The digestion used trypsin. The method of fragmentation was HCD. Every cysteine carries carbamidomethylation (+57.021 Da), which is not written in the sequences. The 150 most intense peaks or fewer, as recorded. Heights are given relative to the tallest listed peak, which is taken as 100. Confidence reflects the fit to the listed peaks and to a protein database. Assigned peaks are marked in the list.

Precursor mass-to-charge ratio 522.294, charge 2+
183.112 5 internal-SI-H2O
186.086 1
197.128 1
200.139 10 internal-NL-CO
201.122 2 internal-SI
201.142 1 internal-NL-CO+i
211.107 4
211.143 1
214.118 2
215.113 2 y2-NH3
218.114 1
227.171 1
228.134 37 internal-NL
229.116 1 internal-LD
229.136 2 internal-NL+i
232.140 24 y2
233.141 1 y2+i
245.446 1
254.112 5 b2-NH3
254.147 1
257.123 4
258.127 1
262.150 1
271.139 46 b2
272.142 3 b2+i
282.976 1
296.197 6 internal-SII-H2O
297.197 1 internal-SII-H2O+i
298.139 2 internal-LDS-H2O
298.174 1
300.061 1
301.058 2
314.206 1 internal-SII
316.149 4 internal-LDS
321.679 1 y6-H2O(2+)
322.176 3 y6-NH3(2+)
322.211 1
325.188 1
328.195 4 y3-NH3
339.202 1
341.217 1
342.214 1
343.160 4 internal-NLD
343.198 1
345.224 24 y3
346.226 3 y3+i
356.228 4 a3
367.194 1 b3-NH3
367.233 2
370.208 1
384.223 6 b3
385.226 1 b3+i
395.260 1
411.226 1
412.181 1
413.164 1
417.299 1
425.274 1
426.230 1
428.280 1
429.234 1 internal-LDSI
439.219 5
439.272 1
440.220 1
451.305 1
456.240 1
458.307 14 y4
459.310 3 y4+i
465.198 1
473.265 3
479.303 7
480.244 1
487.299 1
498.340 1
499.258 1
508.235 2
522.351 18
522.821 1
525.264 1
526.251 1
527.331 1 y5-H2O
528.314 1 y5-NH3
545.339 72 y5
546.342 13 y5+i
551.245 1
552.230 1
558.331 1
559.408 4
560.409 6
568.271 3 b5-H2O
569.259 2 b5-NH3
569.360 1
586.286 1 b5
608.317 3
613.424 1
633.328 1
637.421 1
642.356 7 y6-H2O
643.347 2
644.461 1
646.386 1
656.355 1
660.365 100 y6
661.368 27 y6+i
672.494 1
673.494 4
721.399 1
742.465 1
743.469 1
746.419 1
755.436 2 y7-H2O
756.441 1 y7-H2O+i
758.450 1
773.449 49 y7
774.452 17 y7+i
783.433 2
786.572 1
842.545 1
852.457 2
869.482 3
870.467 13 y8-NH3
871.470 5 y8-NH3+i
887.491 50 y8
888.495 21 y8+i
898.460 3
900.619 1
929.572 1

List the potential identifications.
[Carbamyl]-LNLDSIIGR [99%]